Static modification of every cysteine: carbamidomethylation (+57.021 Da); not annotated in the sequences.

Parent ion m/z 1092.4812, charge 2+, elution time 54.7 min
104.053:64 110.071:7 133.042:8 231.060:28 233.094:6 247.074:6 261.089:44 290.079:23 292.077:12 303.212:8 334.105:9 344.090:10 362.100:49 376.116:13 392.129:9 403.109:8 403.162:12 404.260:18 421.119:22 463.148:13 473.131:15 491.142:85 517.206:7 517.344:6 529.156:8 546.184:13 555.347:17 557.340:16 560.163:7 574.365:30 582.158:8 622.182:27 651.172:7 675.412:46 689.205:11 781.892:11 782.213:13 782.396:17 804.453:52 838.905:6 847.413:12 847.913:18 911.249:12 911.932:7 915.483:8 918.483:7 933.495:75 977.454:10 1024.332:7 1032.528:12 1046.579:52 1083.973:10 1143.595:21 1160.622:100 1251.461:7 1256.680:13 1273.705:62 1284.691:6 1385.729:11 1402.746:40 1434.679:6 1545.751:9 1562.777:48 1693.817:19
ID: DDMEMCELNLEETGLTRK, confident
Modified residues: only the fixed ones | Precursor error: -3.0 ppm | Explained intensity: 92% | Backbone bonds with an ion: 15 of 17 | Protein: Unconventional myosin-VI (MYO6, Q9UM54) | Protein's organism: Homo sapiens | Neutral mass: 2182.948 Da | Residues the ladder does not order: R17-K18
Ion assignments: 104.053 is imm. M, 133.042 is imm. C(cam), 231.060 is b2, 233.094 is ME-CO internal, 247.074 is DM internal, 261.089 is ME internal, 290.079 is CE internal, 292.077 is MC internal, 303.212 is y2, 334.105 is a3, 344.090 is b3-H2O, 362.100 is b3, 376.116 is DME internal, 392.129 is MEM internal, 403.109 is EMC-H2O internal, 403.162 is CEL internal, 404.260 is y3, 421.119 is EMC internal, 463.148 is a4, 473.131 is b4-H2O, 491.142 is b4, 517.206 is CELN internal, 517.344 is y4, 557.340 is y5-NH3, 574.365 is y5, 622.182 is b5, 675.412 is y6, 781.892 is y13++, 782.213 is b6, 782.396 is y13++ isotope, 804.453 is y7, 838.905 is y14-NH3++, 847.413 is y14++, 847.913 is y14++ isotope, 911.249 is b7, 911.932 is y15++, 915.483 is y8-H2O, 933.495 is y8, 977.454 is y16++, 1024.332 is b8, 1046.579 is y9, 1083.973 is p-NH3++, 1143.595 is y10-NH3, 1160.622 is y10, 1251.461 is b10, 1256.680 is y11-NH3, 1273.705 is y11, 1385.729 is y12-NH3, 1402.746 is y12, 1545.751 is y13-NH3, 1562.777 is y13, 1693.817 is y14

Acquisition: Sample origin: Homo sapiens. Sample details: strain: HEK293; material: cells; extract: total proteome; method: SILAC labelling; fraction: 10. The peptides result from digestion with trypsin. Precursor fragmentation: HCD.